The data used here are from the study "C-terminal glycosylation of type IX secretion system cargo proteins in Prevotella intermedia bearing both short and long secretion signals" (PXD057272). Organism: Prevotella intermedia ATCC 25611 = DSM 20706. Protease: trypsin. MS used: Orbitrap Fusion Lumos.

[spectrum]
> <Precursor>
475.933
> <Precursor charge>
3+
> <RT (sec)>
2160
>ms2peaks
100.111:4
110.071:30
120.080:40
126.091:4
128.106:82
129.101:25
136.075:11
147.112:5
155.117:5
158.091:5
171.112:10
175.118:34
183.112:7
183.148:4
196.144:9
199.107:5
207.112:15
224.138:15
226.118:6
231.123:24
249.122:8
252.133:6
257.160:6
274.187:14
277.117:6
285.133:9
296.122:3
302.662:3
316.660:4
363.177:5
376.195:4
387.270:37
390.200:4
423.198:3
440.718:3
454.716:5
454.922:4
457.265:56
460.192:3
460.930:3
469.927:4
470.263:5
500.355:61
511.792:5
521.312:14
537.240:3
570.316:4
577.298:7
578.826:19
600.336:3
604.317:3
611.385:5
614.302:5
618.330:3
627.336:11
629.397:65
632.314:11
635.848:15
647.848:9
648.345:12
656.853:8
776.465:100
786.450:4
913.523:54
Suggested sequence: (ac)-INDKHFEIIVR (90%)
Elemental formula: C65H104N18O18
Calculated monoisotopic mass: 1424.7776 Da
Share of listed intensity explained: 74%
Cleavages seen: 10 of 10
Measured neutral mass: 1424.777 Da
Fragment ions: y6 = 776.465 | a1 = 128.106 | y5 = 629.397 | y4 = 500.355 | y7^2+ = 457.265 | y7 = 913.523 | immonium F = 120.080 | y3 = 387.270 | y1 = 175.118 | immonium H = 110.071 | y9^2+ = 578.826 | y10^2+ = 635.848 | y2 = 274.187 | y8^2+ = 521.312 | b5-H2O = 632.314 | y10-NH3^2+ = 627.336 | int HF = 285.133 | int FE-CO = 249.122 | b2-H2O = 252.133 | int FE = 277.117 | y2-NH3 = 257.160 | parent-H2O^3+ M+1 = 470.263 | y5-H2O = 611.385 | y1-NH3 = 158.091 | b7-H2O^2+ = 454.716 | b5-H2O^2+ = 316.660 | y9-NH3^2+ = 570.316 | parent-H2O^3+ = 469.927 | int FEI = 390.200